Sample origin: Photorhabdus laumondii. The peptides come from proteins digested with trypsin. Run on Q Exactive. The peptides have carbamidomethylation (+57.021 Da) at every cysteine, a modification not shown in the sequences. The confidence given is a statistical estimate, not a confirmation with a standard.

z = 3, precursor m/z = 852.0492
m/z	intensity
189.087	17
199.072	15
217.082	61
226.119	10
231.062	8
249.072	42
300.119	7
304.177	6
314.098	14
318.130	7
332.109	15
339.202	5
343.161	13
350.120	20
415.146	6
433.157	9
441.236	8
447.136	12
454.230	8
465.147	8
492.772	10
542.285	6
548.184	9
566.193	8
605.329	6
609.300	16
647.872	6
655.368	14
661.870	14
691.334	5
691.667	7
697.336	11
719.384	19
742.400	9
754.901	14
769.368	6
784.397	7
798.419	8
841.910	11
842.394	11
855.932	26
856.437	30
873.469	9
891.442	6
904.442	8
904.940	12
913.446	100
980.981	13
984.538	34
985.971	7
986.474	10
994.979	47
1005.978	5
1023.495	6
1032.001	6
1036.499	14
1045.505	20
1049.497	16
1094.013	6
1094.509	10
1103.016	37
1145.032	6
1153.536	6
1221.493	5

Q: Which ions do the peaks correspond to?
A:
mz,ion
249.072,y2+ +DD
350.120,y3+ +T
465.147,y4+ +D
566.193,y5+ +T
304.177,b2+ +RF
441.236,b3+ +H
542.285,b4+ +T
655.368,b5+ +L
742.400,b6+ +S
856.437,b8+ +GG
984.538,b9+ +K
492.772,b9++
605.329,b11++ +PQ
661.870,b12++ +I
719.384,b13++ +D
754.901,b14++ +A
798.419,b15++ +S
855.932,b16++ +D
913.446,b17++ +D
994.979,b18++ +Y
1045.505,b19++ +T
1103.016,b20++ +D
1153.536,b21++ +T
231.062,y2-H2O+
332.109,y3-H2O+
447.136,y4-H2O+
548.184,y5-H2O+
904.442,b17-H2O++
904.940,b17-NH3++
985.971,b18-H2O++
1036.499,b19-H2O++
1094.013,b20-H2O++
1094.509,b20-NH3++
1145.032,b21-NH3++
189.087,internal-TD-CO
199.072,internal-TD-H2O
217.082,internal-TD
226.119,internal-PQ
300.119,internal-TDT-H2O
318.130,internal-TDT
339.202,internal-PQI
433.157,internal-TDTD
454.230,internal-PQID
986.474,b18-H2O++ isotope

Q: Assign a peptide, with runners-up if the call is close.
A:
1. RFHTLSGGKPQIDASDDYTDTDD | 99%

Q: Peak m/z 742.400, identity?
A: The ion b6+ gives the peak at m/z 742.400; it corresponds to the first 6 residues (RFHTLS), charge 1+.

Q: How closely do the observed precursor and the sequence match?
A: The error is +0.1 ppm, given a calculated m/z of 852.0491.